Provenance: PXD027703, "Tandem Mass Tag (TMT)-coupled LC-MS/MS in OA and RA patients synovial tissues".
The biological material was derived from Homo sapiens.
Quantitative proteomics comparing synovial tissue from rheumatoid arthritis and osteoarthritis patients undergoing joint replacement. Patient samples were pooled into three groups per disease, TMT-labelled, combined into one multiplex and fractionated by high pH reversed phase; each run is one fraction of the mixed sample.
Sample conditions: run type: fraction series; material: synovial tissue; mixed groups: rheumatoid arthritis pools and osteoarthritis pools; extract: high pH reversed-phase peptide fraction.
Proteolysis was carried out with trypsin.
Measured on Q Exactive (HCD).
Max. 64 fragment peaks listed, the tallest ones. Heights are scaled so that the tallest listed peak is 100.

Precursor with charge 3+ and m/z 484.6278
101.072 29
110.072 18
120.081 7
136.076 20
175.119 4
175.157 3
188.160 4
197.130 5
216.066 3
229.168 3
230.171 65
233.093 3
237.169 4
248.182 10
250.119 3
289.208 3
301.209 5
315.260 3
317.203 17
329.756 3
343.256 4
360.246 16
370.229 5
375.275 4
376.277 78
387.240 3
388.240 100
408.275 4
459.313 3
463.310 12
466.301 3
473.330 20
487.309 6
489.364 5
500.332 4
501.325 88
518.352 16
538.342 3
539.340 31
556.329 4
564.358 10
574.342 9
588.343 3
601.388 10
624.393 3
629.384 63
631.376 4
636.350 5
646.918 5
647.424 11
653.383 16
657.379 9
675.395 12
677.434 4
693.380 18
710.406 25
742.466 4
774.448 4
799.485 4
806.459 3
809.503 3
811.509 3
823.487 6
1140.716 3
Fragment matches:
imm. Q 101.072
imm. Y 136.076
cleaved tag 230.171
a1 289.208
b1 317.203
a2 360.246
b2-H2O 370.229
y1 376.277
b2 388.240
a3 473.330
b3 501.325
y2 539.340
a4 601.388
b4 629.384
y3 653.383
y4-NH3 693.380
y4 710.406
b5 742.466
b6 799.485
y5-NH3 806.459
y5 823.487
Best match: (+229.16)-SAIQLGNYK(+229.16)
Estimated probability: 99%
Close rivals: none in contention
Mods: a TMT 6/10/11-plex tag on the N-terminus and a TMT 6/10/11-plex tag on K9; Error: +4.5 ppm; Taxon: Homo sapiens